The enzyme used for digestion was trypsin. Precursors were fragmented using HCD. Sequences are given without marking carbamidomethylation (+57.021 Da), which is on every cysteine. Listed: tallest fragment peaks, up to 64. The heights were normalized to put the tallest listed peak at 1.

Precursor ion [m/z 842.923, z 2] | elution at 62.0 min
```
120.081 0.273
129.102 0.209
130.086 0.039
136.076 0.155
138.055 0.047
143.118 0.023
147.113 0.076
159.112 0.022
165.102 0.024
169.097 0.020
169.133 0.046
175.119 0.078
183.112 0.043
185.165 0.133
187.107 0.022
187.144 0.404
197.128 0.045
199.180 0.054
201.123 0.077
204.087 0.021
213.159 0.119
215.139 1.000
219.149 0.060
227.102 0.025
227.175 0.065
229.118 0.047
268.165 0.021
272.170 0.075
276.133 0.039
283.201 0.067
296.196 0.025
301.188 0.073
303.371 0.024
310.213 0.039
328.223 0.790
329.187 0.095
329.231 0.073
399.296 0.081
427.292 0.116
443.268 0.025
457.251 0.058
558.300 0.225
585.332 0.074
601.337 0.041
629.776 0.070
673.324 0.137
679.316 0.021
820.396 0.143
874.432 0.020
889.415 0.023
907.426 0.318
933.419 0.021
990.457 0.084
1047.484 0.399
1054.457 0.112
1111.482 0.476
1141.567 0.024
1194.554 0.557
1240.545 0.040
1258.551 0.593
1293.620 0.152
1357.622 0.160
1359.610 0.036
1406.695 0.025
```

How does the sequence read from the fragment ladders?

Precursor: m/z 842.923; charge: 2+; neutral mass: 1683.831 Da.

y ladder as read from the C-terminus, with water plus a proton (19.018) as the base:
y1 175.119: +156.101 = R
y2 272.170: +97.051 = P
y4 457.251: +185.081 = possibly A + N, or G + Q
y5 558.300: +101.049 = T
y6 673.324: +115.024 = D
y7 820.396: +147.072 = F
y8 907.426: +87.030 = S
y9 1054.457: +147.031 = M(+15.99)
y10 1111.482: +57.025 = G
y11 1258.551: +147.069 = F
y12 1357.622: +99.071 = V
Interval from the last y ion to the full peptide (MH+): 327.22 = an unread stretch

Starting from a proton (1.007), the b series reads from the N-terminus:
b2 215.139: +214.132 = possibly L/I + T
b3 328.223: +113.084 = L/I
b4 427.292: +99.069 = V

Sequence with mass gaps: [gap 214.132]LVFGM(+15.99)SFDT[gap 185.081]PR. L is written for L/I.

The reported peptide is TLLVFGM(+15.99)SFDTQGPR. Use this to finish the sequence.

214.132: TL, 214.132 by calculation
185.081: QG, 185.080 by calculation
The whole peptide comes to 1683.829 Da, against 1683.831 measured.

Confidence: 0.99
Marked peaks:
| m/z | ion |
|---|---|
| 120.081 | F immonium |
| 175.119 | y1 |
| 185.165 | int LV-CO |
| 187.144 | a2 |
| 197.128 | b2-H2O |
| 199.180 | int LL-CO |
| 213.159 | int LV |
| 215.139 | b2 |
| 227.175 | int LL |
| 272.170 | y2 |
| 310.213 | b3-H2O |
| 328.223 | b3 |
| 399.296 | a4 |
| 427.292 | b4 |
| 457.251 | y4 |
| 558.300 | y5 |
| 629.776 | y11^2 |
| 673.324 | y6 |
| 679.316 | y12^2 |
| 820.396 | y7 |
| 889.415 | y8-H2O |
| 907.426 | y8 |
| 990.457 | y9-CH4SO |
| 1047.484 | y10-CH4SO |
| 1054.457 | y9 |
| 1111.482 | y10 |
| 1194.554 | y11-CH4SO |
| 1240.545 | y11-H2O |
| 1258.551 | y11 |
| 1293.620 | y12-CH4SO |
| 1357.622 | y12 |